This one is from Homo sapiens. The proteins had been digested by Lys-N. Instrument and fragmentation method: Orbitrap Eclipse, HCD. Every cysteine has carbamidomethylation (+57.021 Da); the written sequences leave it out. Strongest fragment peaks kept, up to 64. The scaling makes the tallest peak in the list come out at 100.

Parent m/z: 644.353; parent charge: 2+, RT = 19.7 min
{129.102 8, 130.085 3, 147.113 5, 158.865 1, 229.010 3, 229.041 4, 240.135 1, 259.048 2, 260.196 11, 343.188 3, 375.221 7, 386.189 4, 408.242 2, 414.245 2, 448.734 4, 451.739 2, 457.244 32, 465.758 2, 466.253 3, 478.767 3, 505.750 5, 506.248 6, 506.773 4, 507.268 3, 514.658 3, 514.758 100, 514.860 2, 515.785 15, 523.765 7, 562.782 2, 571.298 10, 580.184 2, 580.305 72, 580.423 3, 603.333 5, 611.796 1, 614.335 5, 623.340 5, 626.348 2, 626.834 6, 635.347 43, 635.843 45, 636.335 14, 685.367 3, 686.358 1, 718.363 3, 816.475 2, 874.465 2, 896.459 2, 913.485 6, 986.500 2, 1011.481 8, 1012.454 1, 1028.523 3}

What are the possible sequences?
KERRDLDDLK, probability 0.99

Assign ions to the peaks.
129.10 [y1-H2O+]; 130.09 [y1-NH3+]; 147.11 [y1+]; 240.14 [b2-H2O+]; 260.20 [y2+]; 343.19 [b5++]; 375.22 [y3+]; 414.25 [b3+]; 448.73 [b7-NH3++]; 457.24 [b7++]; 505.75 [b8-H2O++]; 506.25 [b8-NH3++]; 506.77 [y8-H2O++]; 507.27 [y8-NH3++]; 514.76 [b8++]; 515.79 [y8++]; 562.78 [b9-NH3++]; 571.30 [b9++]; 580.31 [y9++]; 603.33 [y5+]; 635.35 [prec-H2O++]; 635.84 [prec-NH3++]; 685.37 [b5+]; 718.36 [y6+]; 874.47 [y7+]; 896.46 [b7-NH3+]; 913.49 [b7+]; 1011.48 [b8-NH3+]; 1028.52 [b8+]

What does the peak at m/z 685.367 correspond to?
For m/z 685.367, the assignment is b5+: the first 5 residues (KERRD), charge 1+.

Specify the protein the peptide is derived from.
Sodium/potassium-transporting ATPase subunit alpha-3 (ATP1A3, P13637), residues 17 to 26.

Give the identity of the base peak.
The peak at m/z 514.758 is the ion b8++, which here means the first 8 residues (KERRDLDD), charge 2+.

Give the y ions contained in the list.
y1, y2, y3, y5, y6, y7, y8 and y9.